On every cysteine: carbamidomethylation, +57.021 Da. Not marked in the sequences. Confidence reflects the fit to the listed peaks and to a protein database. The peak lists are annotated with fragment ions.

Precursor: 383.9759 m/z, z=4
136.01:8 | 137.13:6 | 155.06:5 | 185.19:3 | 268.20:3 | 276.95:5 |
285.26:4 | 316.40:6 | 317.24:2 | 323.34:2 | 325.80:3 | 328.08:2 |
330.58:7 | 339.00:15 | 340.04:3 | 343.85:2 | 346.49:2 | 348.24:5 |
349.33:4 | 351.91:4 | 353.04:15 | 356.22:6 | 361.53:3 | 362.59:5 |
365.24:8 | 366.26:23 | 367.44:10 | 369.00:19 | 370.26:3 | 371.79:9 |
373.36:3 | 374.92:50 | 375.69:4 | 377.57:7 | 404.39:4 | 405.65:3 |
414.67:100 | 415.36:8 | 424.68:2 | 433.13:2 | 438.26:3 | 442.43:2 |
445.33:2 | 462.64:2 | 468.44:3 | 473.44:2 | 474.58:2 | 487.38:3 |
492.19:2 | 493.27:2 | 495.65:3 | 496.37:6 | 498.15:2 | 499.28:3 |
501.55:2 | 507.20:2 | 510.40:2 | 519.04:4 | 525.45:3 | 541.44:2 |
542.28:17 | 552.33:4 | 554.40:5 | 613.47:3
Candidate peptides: no peptide assigned

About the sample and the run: The biological source of the sample is Staphylococcus aureus subsp. aureus str. Newman. Proteins were digested with trypsin. The peptide ions were fragmented by CID. Fragment tolerance: 0.5 m/z.